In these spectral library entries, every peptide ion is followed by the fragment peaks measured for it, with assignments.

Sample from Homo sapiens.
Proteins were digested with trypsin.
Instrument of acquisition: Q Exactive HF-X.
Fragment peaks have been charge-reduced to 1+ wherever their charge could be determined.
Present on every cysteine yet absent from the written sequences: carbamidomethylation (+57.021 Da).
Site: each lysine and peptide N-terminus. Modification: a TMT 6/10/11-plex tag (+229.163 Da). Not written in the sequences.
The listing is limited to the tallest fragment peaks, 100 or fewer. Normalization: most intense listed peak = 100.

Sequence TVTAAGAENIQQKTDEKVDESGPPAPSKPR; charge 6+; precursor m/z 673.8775
101.06	4	?
101.07	8	imm. Q
102.06	8	imm. E
102.87	6	?
110.07	14	?
112.09	4	imm. R-NH3
115.09	4	?
124.34	4	?
133.09	4	?
136.08	12	?
146.69	4	?
150.07	5	?
173.15	4	?
175.12	7	y1
176.16	4	?
193.46	4	?
196.26	4	?
200.14	4	?
201.09	5	int AE
202.20	4	?
214.34	4	?
214.35	100	?
226.08	10	int EN-H2O
230.17	57	tag ion
244.09	13	int EN
282.44	4	?
292.68	10	?
294.49	4	?
331.22	8	b1
337.21	8	?
339.17	4	int SGPP
341.72	4	?
348.20	4	?
364.13	4	?
365.72	8	?
366.22	8	?
376.28	5	?
382.72	4	?
396.92	5	?
402.29	8	a2
424.78	6	?
430.29	12	b2
487.31	4	int EK
491.81	5	?
503.65	4	?
513.32	39	b3-H2O
525.79	4	?
531.34	40	b3
566.22	5	?
568.34	8	y9^2
584.36	6	b4-H2O
592.04	5	?
602.37	73	b4
653.07	9	?
658.37	13	?
667.18	5	?
668.02	5	?
689.39	6	?
712.65	6	?
730.43	47	b6
733.90	8	y12^2
748.03	5	?
757.08	16	?
774.44	5	?
777.94	11	?
793.91	5	?
801.47	10	b7
805.94	11	?
813.52	9	y5
824.20	7	?
910.17	5	?
981.61	18	y7
985.20	8	?
1078.66	22	y8
1222.71	15	y10
1351.76	29	y11
1364.05	6	?
1471.43	5	?
2052.15	34	y15
2293.48	14	?
2625.48	25	y18
2864.58	27	y20-NH3
2880.60	43	?
2994.69	31	y21
3109.74	41	?
3237.77	35	y23
3348.80	18	y25-NH3
3365.83	39	y25
3475.71	6	?
3742.41	5	?
Assignment confidence: high, 99%

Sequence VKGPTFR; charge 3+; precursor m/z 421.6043
102.06	3	?
104.05	3	?
110.07	21	?
112.09	12	imm. R-NH3
113.07	3	?
115.09	8	?
116.07	9	?
120.08	40	imm. F
134.08	3	?
136.08	11	?
143.12	4	?
155.08	3	?
155.12	6	?
155.13	3	?
157.11	3	y1-H2O
157.13	3	?
158.09	19	y1-NH3
167.09	5	?
171.11	4	?
173.15	5	?
175.12	67	y1
176.16	4	?
186.15	4	?
188.16	5	?
190.10	5	?
203.12	6	?
213.12	3	?
215.26	3	?
230.17	100	tag ion
242.15	33	?
248.18	4	?
255.15	3	?
272.17	4	?
287.20	5	?
301.21	7	?
301.24	8	a1
305.16	3	y2-NH3
313.24	4	?
315.26	3	?
322.19	3	y2
329.76	3	?
330.27	4	?
358.24	6	?
367.23	5	?
376.28	15	?
386.26	5	?
386.30	5	?
400.28	7	?
400.30	4	?
402.79	3	?
429.30	3	?
442.32	3	?
445.25	6	?
452.32	3	?
457.30	4	?
458.30	14	?
462.31	7	b5-H2O^2
508.30	3	?
511.28	22	?
520.29	3	y4
532.31	3	?
559.43	4	?
577.31	7	y5
578.35	4	?
604.31	3	?
605.32	7	?
618.38	3	?
629.40	2	?
657.47	9	?
685.50	11	?
714.43	2	?
715.52	4	a3
743.52	27	b3
814.39	4	?
842.48	9	?
869.60	3	?
876.53	3	?
895.62	3	?
897.43	3	?
897.59	7	?
913.63	17	a5
934.57	11	y6
936.54	4	?
941.62	28	b5
946.55	5	?
947.57	4	?
948.55	20	?
952.57	14	?
954.56	13	?
963.59	3	?
975.57	3	?
1033.64	11	?
1060.70	12	?
1063.66	3	?
1087.65	5	?
1090.66	11	?
1105.68	81	?
1108.68	47	?
1218.78	3	?
1262.80	93	p
Assignment confidence: high, 98%